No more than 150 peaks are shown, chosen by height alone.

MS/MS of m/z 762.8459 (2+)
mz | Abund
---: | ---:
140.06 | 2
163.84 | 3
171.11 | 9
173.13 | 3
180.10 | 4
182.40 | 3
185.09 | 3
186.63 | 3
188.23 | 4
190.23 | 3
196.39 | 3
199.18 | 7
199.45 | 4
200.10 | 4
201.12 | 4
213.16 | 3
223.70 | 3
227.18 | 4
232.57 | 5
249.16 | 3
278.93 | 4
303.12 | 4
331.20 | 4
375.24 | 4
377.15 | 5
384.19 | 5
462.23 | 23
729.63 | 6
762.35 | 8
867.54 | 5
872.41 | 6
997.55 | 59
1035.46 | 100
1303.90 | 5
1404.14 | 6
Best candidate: IGDGFPFDEESPSK
Reliability: 60%
Labelled peaks:
ion	m/z
b2	171.11
y3	331.20
internal GDGF	377.15
y9	1035.46

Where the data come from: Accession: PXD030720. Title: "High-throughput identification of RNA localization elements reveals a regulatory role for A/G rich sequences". The sample was obtained from Mus musculus. Proteins were subjected to digestion with trypsin. The instrument used was Q Exactive HF. Fragment m/z values are singly charged equivalents where a charge could be assigned, and as recorded otherwise.